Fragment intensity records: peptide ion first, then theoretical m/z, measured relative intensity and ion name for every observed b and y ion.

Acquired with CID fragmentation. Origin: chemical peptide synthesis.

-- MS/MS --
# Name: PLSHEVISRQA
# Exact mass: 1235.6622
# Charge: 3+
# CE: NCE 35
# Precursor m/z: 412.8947
质荷比;相对强度 (%);归属
211.1441;6;b2
218.1135;8;y2
282.6425;56;b5^2+
287.6690;11;y5^2+
298.1761;1;b3
332.1767;79;b6^2+
337.2032;5;y6^2+
374.2146;10;y3
388.7187;24;b7^2+
401.7245;14;y7^2+
432.2347;1;b8^2+
435.2350;15;b4
461.2467;71;y4
470.2540;8;y8^2+
510.2853;5;b9^2+
513.7700;36;y9^2+
564.2776;25;b5
570.3120;42;y10^2+
574.3307;100;y5
663.3461;21;b6
673.3992;19;y6
802.4418;4;y7

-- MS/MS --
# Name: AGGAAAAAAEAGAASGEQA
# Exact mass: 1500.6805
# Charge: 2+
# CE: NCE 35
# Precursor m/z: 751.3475
质荷比;相对强度 (%);归属
218.1135;2;y2
257.1244;2;b4
328.1616;8;b5
399.1987;15;b6
404.1776;13;y4
470.2358;29;b7
491.2096;63;y5
541.2729;59;b8
562.2467;54;y6
612.3100;57;b9
633.2839;24;y7
690.3053;80;y8
741.3526;51;b10
761.3424;45;y9
812.3897;80;b11
869.4112;26;b12
890.3850;63;y10
940.4483;71;b13
961.4221;56;y11
1011.4854;100;b14
1032.4592;43;y12
1098.5175;65;b15
1103.4963;31;y13
1155.5389;5;b16
1174.5334;11;y14
1245.5706;8;y15
1284.5815;41;b17

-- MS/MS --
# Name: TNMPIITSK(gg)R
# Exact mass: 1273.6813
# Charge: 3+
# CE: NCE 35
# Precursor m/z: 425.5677
质荷比;相对强度 (%);归属
175.1190;3;y1
216.0979;21;b2
252.6481;4;y3^2+
303.1719;32;y4^2+
347.1384;10;b3
359.7140;15;y5^2+
416.2560;44;y6^2+
417.2568;11;y2
444.1911;2;b4
464.7823;34;y7^2+
504.2889;17;y3
530.3026;100;y8^2+
550.7921;2;b9^2+
557.2752;24;b5
587.3240;18;y9^2+
605.3365;33;y4
670.3593;11;b6
718.4206;5;y5

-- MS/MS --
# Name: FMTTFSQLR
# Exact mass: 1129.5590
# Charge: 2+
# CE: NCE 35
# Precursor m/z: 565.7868
质荷比;相对强度 (%);归属
175.1190;7;y1
252.1505;3;y4^2+
279.1162;22;b2
288.2030;6;y2
380.1638;11;b3
416.2616;7;y3
426.7323;6;y7^2+
481.2115;5;b4
492.2526;3;y8^2+
503.2936;31;y4
628.2800;9;b5
650.3621;26;y5
715.3120;2;b6
751.4097;26;y6
843.3705;3;b7
852.4574;100;y7
956.4546;3;b8
983.4979;3;y8

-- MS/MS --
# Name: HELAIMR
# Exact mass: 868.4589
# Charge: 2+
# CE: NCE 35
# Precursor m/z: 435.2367
质荷比;相对强度 (%);归属
175.1190;10;y1
267.1088;39;b2
306.1594;3;y2
380.1928;5;b3
419.2435;6;y3
451.2299;3;b4
490.2806;21;y4
564.3140;4;b5
603.3647;100;y5
695.3545;4;b6
732.4073;50;y6

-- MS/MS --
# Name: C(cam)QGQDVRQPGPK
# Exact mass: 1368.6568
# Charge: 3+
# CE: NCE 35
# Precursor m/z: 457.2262
质荷比;相对强度 (%);归属
289.0965;3;b2
391.2376;100;y7^2+
448.7511;4;y8^2+
535.2458;3;b9^2+
541.2911;15;y10^2+
589.2035;21;b5
605.3204;2;y11^2+

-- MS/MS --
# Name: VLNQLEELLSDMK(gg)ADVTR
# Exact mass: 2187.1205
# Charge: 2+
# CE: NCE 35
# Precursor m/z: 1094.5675
质荷比;相对强度 (%);归属
375.2350;7;y3
455.2613;3;b4
490.2620;7;y4
561.2991;10;y5
568.3453;6;b5
568.7719;2;y9^2+
625.3139;4;y10^2+
681.8559;5;y11^2+
697.3879;9;b6
746.3772;4;y12^2+
803.4370;19;y6
814.4216;3;b13^2+
826.4305;9;b7
849.9402;5;b14^2+
907.4537;5;b15^2+
931.4698;12;y15^2+
934.4775;28;y7
939.5146;22;b8
956.9879;3;b16^2+
988.4913;10;y16^2+
1007.5117;17;b17^2+
1045.0333;18;y17^2+
1049.5044;42;y8
1052.5986;50;b9
1136.5365;100;y9
1139.6306;5;b10
1249.6205;67;y10
1254.6576;8;b11
1362.7046;22;y11
1385.6981;9;b12
1491.7472;12;y12
1620.7898;15;y13
1627.8359;7;b13
1698.8730;3;b14
1733.8738;8;y14
1813.9000;3;b15
1861.9324;2;y15
1912.9685;5;b16

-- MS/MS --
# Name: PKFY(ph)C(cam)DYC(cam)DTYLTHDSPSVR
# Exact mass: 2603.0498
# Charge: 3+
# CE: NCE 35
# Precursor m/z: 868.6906
质荷比;相对强度 (%);归属
361.2194;2;y3
373.2234;22;b3
388.6455;6;b5^2+
399.1987;12;y7^2+
446.1590;4;b6^2+
449.7225;30;y8^2+
458.2722;18;y4
506.2645;16;y9^2+
527.6906;10;b7^2+
545.3042;100;y5
587.7962;20;y10^2+
616.2531;10;b4
638.3200;42;y11^2+
660.3311;64;y6
665.2194;20;b9^2+
695.8335;20;y12^2+
715.7433;24;b10^2+
775.8488;28;y13^2+
776.2838;18;b5
797.3900;72;y7
853.8170;28;b12^2+
857.3805;68;y14^2+
891.3107;30;b6
898.4377;84;y8
904.3408;14;b13^2+
914.8940;10;y15^2+
972.8702;32;b14^2+
994.9093;16;y16^2+
1011.5218;52;y9
1030.3838;32;b15^2+
1054.3740;16;b7
1073.8998;26;b16^2+
1116.4241;36;y17^2+
1165.9421;4;b18^2+
1174.5851;10;y10
1189.9584;46;y18^2+
1214.4047;10;b8
1215.4763;12;b19^2+
1254.0059;6;y19^2+
1275.6328;8;y11
1329.4316;32;b9
1390.6598;8;y12
1430.4792;14;b10
1593.5426;6;b11
1706.6267;12;b12
1713.7537;2;y14
1807.6743;6;b13

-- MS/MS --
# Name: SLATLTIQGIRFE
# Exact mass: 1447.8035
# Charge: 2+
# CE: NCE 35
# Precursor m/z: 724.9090
质荷比;相对强度 (%);归属
272.1605;1;b3
295.1288;27;y2
373.2082;2;b4
451.2299;100;y3
486.2922;5;b5
564.3140;11;y4
577.8482;38;b11^2+
587.3399;4;b6
589.3324;2;y10^2+
621.3355;41;y5
624.8510;5;y11^2+
651.3824;14;b12^2+
700.4240;6;b7
749.3940;29;y6
828.4825;10;b8
862.4781;13;y7
885.5040;7;b9
963.5258;29;y8
998.5881;32;b10
1076.6099;5;y9
1154.6892;63;b11
1177.6576;4;y10
1248.6947;2;y11
1301.7576;1;b12

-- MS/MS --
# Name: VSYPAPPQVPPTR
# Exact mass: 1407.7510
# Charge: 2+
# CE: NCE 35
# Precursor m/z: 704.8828
质荷比;相对强度 (%);归属
350.1711;1;b3
373.2194;12;y3
446.2560;29;y8^2+
447.2238;13;b4
470.2722;45;y4
518.2609;15;b5
530.3009;100;y10^2+
569.3406;3;y5
611.8326;52;y11^2+
615.3137;2;b6
655.3486;4;y12^2+
794.4519;3;y7
840.4250;2;b8
891.5047;41;y8
939.4935;35;b9
962.5418;3;y9
1036.5463;14;b10
1059.5946;24;y10
1234.6466;1;b12